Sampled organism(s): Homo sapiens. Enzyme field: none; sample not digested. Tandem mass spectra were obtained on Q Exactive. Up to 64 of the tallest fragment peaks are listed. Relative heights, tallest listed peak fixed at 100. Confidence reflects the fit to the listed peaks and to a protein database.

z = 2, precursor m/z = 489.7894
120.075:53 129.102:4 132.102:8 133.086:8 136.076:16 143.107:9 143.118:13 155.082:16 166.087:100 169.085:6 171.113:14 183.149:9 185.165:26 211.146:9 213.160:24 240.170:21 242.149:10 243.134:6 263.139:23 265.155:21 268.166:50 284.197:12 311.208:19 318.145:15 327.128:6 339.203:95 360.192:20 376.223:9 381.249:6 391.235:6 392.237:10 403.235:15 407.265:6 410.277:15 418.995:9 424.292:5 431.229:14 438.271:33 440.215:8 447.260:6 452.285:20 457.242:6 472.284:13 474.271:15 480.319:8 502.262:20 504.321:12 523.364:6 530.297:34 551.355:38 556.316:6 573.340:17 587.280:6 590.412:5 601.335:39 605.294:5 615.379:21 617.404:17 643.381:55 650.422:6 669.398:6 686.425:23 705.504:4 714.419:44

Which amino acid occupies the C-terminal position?
Phenylalanine (F).

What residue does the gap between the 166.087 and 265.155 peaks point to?
The gap amounts to 99.068; the matching residue is valine (V) at residue mass 99.068.

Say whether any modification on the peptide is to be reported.
No modification to report.

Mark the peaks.
mz,ion
166.087,y1 +F
265.155,y2 +V
213.160,b2 +IV
376.223,b3 +Y
530.297,b5 +PG
643.381,b6 +I
714.419,b7 +A
185.165,a2
686.425,a7
242.149,internal-GIA
268.166,internal-PGI
284.197,internal-IAV
318.145,internal-YPG
339.203,internal-PGIA
360.192,internal-VYP
431.229,internal-YPGI
438.271,internal-PGIAV
136.076,imm. Y

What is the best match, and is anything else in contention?
IVYPGIAVF (confidence 0.99)

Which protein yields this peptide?
Transmembrane protein 50A (TMEM50A, O95807), residues 126 to 134.

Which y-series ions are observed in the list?
y1 and y2.

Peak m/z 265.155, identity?
At m/z 265.155 the ion is y2, which denotes the last 2 residues (VF), charge 1+.

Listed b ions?
b2, b3, b5, b6 and b7.